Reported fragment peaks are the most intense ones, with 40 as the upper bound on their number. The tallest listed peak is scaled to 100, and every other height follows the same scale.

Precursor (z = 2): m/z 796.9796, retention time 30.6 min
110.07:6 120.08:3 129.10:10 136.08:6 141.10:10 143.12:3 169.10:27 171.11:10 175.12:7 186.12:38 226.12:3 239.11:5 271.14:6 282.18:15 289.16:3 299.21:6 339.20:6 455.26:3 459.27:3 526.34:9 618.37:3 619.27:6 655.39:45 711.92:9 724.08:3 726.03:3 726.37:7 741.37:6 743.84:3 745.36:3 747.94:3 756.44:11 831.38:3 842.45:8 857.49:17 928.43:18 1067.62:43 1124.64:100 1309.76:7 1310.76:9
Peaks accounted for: 143.12 = a2 | 171.11 = b2 | 175.12 = y1 | 271.14 = internal VGGG | 299.21 = internal IK[Carbamidomethyl] | 459.27 = y5 | 526.34 = b5 | 655.39 = y7 | 711.92 = y14(2+) | 756.44 = y8 | 857.49 = y9 | 1067.62 = y11 | 1124.64 = y12 | 1309.76 = y13 | 1310.76 = y13 M+1
Assignment: VAIK[Carbamidomethyl]GPLTTPVGGGIR, 0.90
Calculated monoisotopic mass: 1591.9410 Da
Intensity explained: 59%
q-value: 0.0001
Order not shown by the fragments: V1-A2, P6-L7, P10-V11, G12-I15

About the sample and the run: enzyme=trypsin. Precursors were fragmented using HCD; instrument: Q Exactive HF.